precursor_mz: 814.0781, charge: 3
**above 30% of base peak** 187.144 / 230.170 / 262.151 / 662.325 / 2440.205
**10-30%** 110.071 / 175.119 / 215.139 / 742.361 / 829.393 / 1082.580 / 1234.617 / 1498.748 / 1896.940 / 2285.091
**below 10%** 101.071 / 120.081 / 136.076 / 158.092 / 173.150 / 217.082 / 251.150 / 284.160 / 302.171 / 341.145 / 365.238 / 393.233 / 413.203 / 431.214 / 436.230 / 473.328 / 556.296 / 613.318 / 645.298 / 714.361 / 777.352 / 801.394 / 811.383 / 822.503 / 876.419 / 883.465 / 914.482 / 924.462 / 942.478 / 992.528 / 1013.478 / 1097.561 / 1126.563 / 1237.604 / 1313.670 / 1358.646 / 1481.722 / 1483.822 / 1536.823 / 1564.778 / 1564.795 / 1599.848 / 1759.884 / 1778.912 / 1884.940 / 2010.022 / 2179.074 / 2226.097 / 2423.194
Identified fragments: 175.12 = y1 +R, 262.15 = y2 +S, 1082.58 = y7, 1498.75 = y11, 1884.94 = y15, 393.23 = b1 +[+229.1629]-Y, 556.30 = b2 +Y, 613.32 = b3 +G, 742.36 = b4 +E, 829.39 = b5 +S, 942.48 = b6 +L, 1358.65 = b10, 2179.07 = b15, 158.09 = y1-NH3, 1237.60 = y9-NH3, 1481.72 = y11-NH3, 811.38 = b5-H2O, 924.46 = b6-H2O, 365.24 = a1, 714.36 = a4, 801.39 = a5, 914.48 = a6, 2440.21 = p, 120.08 = imm(F), 136.08 = imm(Y), 230.17 = tag ion
Hits:
  [+229.1629]-YYGESLPFGDNSFK[+229.1629]DSR [0.99]
Modified residues: a TMT 6/10/11-plex tag on the N-terminus and a TMT 6/10/11-plex tag on K14; Molecular formula: C105[13C]8H164N24[15N]2O34; Calculated monoisotopic mass: 2439.2112 Da; Backbone bonds with an ion: 9 of 16; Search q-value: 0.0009; Protein match: Lysosomal Pro-X carboxypeptidase (PRCP, P42785); Position in protein: 124-140; Species: Homo sapiens; Observed mass: 2439.212 Da; Stretches of unproven order: P7-D10, N11-D15

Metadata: The sample comes from Homo sapiens. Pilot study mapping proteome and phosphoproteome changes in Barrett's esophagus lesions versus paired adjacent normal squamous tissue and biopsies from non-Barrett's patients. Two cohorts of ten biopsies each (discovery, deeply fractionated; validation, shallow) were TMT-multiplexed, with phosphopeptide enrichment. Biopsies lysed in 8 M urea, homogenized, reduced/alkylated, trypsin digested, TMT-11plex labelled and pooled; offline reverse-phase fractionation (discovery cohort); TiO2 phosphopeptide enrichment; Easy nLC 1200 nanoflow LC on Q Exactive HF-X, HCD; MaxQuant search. Experimental condition: material: esophageal biopsy; multiplexed: Barrett's esophagus, paired adjacent normal and non-Barrett's control biopsies. Digestion of the proteins employed trypsin. Tandem mass spectra were obtained on Q Exactive HF-X. Note that fragments of known charge are reported as if singly charged.